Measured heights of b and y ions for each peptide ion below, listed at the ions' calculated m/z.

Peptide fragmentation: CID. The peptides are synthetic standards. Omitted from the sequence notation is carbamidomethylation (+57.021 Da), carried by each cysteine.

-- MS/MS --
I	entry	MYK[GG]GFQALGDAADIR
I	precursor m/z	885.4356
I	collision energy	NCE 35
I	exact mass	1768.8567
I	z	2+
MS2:
288.203,410 = y2
403.230,100 = y3
415.722,10 = y8 2+
474.267,80 = y4
537.249,559 = b3
545.304,390 = y5
594.270,80 = b4
648.806,10 = b11 2+
660.331,140 = y6
684.324,20 = b12 2+
717.353,969 = y7
738.384,749 = y13 2+
741.339,240 = b5
798.380,20 = b14 2+
819.915,180 = y14 2+
830.437,500 = y8
869.397,200 = b6
901.474,500 = y9
940.435,230 = b7
1029.532,340 = y10
1053.519,539 = b8
1110.540,90 = b9
1176.601,210 = y11
1225.567,200 = b10
1233.622,999 = y12
1296.604,80 = b11
1367.641,120 = b12
1475.760,40 = y13
1482.668,340 = b13
1595.752,110 = b14

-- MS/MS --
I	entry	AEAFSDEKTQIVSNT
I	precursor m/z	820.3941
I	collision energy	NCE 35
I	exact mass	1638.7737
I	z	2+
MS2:
234.108,10 = y2
272.124,40 = b3
321.140,140 = y3
419.193,20 = b4
420.209,130 = y4
439.698,20 = b8 2+
445.751,20 = y8 2+
506.225,20 = b5
510.272,30 = y9 2+
533.293,60 = y5
554.251,50 = b10 2+
567.786,30 = y10 2+
610.793,40 = b11 2+
611.302,160 = y11 2+
621.251,40 = b6
660.328,240 = b12 2+
661.352,80 = y6
684.836,100 = y12 2+
703.844,160 = b13 2+
720.354,80 = y13 2+
750.294,140 = b7
760.865,330 = b14 2+
762.399,150 = y7
784.876,30 = y14 2+
878.389,40 = b8
890.494,40 = y8
979.437,90 = b9
1019.537,50 = y9
1107.495,160 = b10
1134.564,30 = y10
1220.579,470 = b11
1221.596,280 = y11
1319.648,999 = b12
1406.680,130 = b13

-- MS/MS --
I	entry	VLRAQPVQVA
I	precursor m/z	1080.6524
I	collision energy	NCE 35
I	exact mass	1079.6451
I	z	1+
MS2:
317.182,20 = y3
369.261,120 = b3
440.298,90 = b4
513.303,250 = y5
568.357,210 = b5
641.362,20 = y6
665.409,30 = b6
712.399,20 = y7
764.478,160 = b7
868.500,160 = y8
892.536,410 = b8
981.584,40 = y9
991.605,999 = b9

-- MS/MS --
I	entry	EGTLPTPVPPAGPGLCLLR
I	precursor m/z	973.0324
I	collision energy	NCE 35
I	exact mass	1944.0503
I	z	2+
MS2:
401.203,20 = b4
561.318,20 = y4
575.824,140 = y11 2+
599.304,40 = b6
674.402,70 = y5
724.408,20 = y14 2+
772.935,440 = y15 2+
795.425,180 = b8
828.476,40 = y7
829.477,80 = y16 2+
880.000,20 = y17 2+
885.497,100 = y8
908.511,20 = y18 2+
1053.587,30 = y10
1060.567,40 = b11
1117.589,20 = b12
1150.640,999 = y11
1346.761,220 = y13
1447.809,20 = y14
1544.778,120 = b16
1770.946,20 = b18

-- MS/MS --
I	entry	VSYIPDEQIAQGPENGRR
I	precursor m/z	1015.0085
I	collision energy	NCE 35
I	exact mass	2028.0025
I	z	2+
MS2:
350.171,33 = b3
388.242,11 = y3
463.255,22 = b4
492.752,22 = y9 2+
502.284,133 = y4
549.294,22 = y10 2+
613.323,200 = y11 2+
677.845,999 = y12 2+
728.380,44 = y6
783.885,166 = y14 2+
785.401,78 = y7
840.427,100 = y15 2+
913.460,22 = y8
921.958,122 = y16 2+
932.436,33 = b8
965.474,44 = y17 2+
984.497,133 = y9
1045.520,22 = b9
1097.581,22 = y10
1225.640,33 = y11
1244.616,22 = b11
1301.637,11 = b12
1354.682,22 = y12
1527.733,33 = b14
1566.762,55 = y14
1854.898,33 = b17

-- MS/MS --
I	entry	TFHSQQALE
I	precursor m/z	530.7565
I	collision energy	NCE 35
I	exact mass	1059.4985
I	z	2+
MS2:
249.123,20 = b2
261.145,180 = y2
332.182,50 = y3
386.182,50 = b3
400.688,110 = b7 2+
457.230,999 = b8 2+
460.240,40 = y4
473.214,20 = b4
588.299,10 = y5
601.273,50 = b5
675.331,30 = y6
729.331,130 = b6
800.369,350 = b7
812.390,10 = y7
913.453,569 = b8

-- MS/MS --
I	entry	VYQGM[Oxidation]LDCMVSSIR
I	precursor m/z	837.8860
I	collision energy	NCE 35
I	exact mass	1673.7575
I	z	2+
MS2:
263.139,50 = b2
288.203,60 = y2
375.235,190 = y3
391.198,90 = b3
426.707,30 = y7 2+
448.219,20 = b4
462.267,739 = y4
484.220,10 = y8 2+
540.762,20 = y9 2+
561.336,280 = y5
595.254,100 = b5
614.280,30 = y10 2+
642.791,30 = y11 2+
692.376,180 = y6
706.820,999 = y12 2+
708.339,180 = b6
788.352,320 = y13 2+
823.365,210 = b7
852.407,290 = y7
967.434,490 = y8
983.396,90 = b8
1080.518,350 = y9
1114.437,100 = b9
1213.505,519 = b10
1227.553,120 = y10
1284.574,589 = y11
1300.537,130 = b11
1387.569,50 = b12
1412.633,140 = y12
1500.653,80 = b13